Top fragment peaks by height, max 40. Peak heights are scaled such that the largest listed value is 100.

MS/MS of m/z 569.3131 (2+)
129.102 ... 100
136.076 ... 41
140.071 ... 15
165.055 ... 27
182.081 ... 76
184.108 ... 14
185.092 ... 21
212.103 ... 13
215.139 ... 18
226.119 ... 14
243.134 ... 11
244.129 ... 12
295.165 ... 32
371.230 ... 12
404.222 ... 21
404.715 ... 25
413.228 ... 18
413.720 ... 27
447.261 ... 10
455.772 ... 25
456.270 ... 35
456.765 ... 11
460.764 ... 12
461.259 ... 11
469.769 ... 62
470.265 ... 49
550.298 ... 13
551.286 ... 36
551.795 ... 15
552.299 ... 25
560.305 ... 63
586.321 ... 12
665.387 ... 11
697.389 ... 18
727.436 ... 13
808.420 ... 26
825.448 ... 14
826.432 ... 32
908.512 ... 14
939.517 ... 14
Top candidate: QTDKLKELY (99%)
Modified residues: none
Calculated mass: 1136.6077 Da
Share of listed intensity explained: 56%
Taxon: Homo sapiens
Neutral mass: 1136.612 Da
Stretches of unproven order: Q1-T2, D3-K4, K6-E7
Peak assignments:
* 136.076 = Imm-Y
* 182.081 = y1
* 212.103 = b2-H2O
* 215.139 = internal EL-CO
* 243.134 = internal EL
* 244.129 = internal DK
* 295.165 = y2
* 371.230 = internal LKE
* 413.228 = b7-H2O++
* 413.720 = b7-NH3++
* 469.769 = b8-H2O++
* 470.265 = b8-NH3++
* 552.299 = y4
* 560.305 = parent-H2O++
* 586.321 = b5
* 665.387 = y5
* 697.389 = b6-NH3
* 825.448 = b7-H2O
* 826.432 = b7-NH3
* 908.512 = y7
* 939.517 = b8-NH3

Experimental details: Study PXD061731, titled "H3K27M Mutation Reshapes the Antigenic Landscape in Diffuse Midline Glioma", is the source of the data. Biological source: Homo sapiens. Sample conditions: strain: BT245; material: cells; genotype: H3K27M knockout (mutant H3F3A allele disrupted); health: diffuse midline glioma, H3K27-altered; treatment: untreated; medium: tumour stem medium; extract: HLA class I immunoprecipitation (W6/32). Proteolytic digestion was not part of the sample preparation. Spectra from Orbitrap Exploris 480, fragmentation method HCD.